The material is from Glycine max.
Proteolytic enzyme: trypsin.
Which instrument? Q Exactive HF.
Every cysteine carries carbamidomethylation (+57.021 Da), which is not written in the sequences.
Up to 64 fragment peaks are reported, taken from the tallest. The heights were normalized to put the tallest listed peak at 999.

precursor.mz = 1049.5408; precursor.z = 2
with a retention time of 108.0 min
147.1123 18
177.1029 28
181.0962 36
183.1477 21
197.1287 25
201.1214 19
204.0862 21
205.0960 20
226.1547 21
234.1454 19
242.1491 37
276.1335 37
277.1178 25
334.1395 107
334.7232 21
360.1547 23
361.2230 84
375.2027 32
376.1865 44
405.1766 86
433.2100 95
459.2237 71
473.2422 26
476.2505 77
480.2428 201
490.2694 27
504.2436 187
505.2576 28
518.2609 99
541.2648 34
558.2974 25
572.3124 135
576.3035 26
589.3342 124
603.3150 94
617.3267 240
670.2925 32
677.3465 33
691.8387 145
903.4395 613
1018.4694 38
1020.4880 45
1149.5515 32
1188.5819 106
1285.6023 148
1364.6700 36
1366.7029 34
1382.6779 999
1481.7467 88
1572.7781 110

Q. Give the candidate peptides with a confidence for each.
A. LAGFEVVPPGLDPETNVESK (99%)

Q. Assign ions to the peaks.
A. y1 (147.1123) | y2 (234.1454) | y5 (576.3035) | y6 (677.3465) | y8 (903.4395) | y9 (1018.4694) | y11 (1188.5819) | y13 (1382.6779) | y13 2+ (691.8387) | y14 (1481.7467) | b3 (242.1491) | b5 (518.2609) | b6 (617.3267) | y13-H2O (1364.6700) | a6 (589.3342) | internal GF-CO (177.1029) | internal VP (197.1287) | internal GF (205.0960) | internal AGF (276.1335) | internal FE (277.1178) | internal GFE (334.1395) | internal FEV (376.1865) | internal AGFE (405.1766) | internal GFEV (433.2100) | internal PPGLD (480.2428) | internal PETNV (541.2648)